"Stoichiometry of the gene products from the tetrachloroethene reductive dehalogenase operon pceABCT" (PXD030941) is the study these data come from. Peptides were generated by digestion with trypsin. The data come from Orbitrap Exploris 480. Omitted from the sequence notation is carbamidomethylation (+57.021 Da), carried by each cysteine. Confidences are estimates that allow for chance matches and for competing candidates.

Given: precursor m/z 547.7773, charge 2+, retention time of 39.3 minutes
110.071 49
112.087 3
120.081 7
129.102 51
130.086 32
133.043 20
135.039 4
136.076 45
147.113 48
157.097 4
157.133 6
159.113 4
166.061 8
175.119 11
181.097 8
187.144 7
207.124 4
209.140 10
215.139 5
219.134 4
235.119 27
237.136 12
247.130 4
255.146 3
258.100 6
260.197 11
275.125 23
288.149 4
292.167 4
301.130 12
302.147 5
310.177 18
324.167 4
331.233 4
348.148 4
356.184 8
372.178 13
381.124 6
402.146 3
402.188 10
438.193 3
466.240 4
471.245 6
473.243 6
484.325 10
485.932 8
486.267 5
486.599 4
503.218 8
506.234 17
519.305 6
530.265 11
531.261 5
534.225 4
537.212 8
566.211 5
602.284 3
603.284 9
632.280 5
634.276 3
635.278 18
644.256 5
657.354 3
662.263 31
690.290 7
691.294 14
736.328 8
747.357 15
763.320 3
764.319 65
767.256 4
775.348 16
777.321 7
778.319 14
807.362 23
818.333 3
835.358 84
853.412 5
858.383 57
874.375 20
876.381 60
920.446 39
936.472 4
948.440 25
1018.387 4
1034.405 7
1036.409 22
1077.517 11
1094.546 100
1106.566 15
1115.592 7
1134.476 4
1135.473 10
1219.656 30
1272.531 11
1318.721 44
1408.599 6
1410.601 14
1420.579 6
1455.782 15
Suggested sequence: RFSDEEAIK
Posterior probability: 99%
Modifications: none
Formula: C47H75N13O17
Precursor mass error: -0.3 ppm
Explained intensity: 36%
Neutral mass: 1093.540 Da
Residues whose order the peaks leave open: R1-D4
Fragment ions:
  1094.546 precursor
  835.358 b7
  764.319 b6
  129.102 y1-H2O
  147.113 y1
  920.446 a8
  130.086 y1-NH3
  948.440 b8
  807.362 a7
  635.278 b5
  506.234 b4
  260.197 y2
  736.328 a6
  120.081 imm F
  331.233 y3
  112.087 imm R-NH3
  818.333 b7-NH3